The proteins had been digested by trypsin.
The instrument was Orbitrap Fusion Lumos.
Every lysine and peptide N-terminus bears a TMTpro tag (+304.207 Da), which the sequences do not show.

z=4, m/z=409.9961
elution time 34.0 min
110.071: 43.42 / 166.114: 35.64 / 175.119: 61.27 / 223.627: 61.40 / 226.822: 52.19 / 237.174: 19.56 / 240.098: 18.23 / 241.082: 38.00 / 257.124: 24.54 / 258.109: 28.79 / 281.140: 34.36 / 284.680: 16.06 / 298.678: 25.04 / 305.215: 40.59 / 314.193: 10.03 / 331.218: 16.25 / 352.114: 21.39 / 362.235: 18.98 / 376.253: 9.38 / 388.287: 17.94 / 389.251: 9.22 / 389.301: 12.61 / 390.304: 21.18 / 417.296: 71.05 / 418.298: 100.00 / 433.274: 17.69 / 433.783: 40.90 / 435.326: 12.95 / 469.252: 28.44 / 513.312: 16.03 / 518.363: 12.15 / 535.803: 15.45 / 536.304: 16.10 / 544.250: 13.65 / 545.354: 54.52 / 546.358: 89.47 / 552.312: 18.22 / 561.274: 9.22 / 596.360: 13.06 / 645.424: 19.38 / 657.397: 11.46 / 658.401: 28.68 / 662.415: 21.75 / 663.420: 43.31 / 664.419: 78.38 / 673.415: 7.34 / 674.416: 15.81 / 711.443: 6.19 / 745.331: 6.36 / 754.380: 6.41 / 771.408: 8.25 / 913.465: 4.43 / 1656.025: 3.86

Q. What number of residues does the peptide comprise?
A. 8 residues.

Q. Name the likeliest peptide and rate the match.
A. EKPIN(deam)DRR [99%]

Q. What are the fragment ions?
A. 223.627 = y3++ | 175.119 = y1 | 433.783 = b2++ | 305.215 = intact tag | 166.114 = y2++ | 281.140 = y4++ | 331.218 = y2 | 544.250 = y4-NH3 | 596.360 = b5++ | 314.193 = y2-NH3 | 561.274 = y4 | 771.408 = y6 | 754.380 = y6-NH3

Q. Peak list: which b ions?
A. b2 and b5.

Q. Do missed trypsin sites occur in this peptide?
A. Number missed: 1, directly after R7.

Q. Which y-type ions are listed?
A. y1, y2, y3, y4 and y6.

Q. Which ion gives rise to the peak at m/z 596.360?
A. m/z 596.360: b5++, the first 5 residues (EKPIN), charge 2+.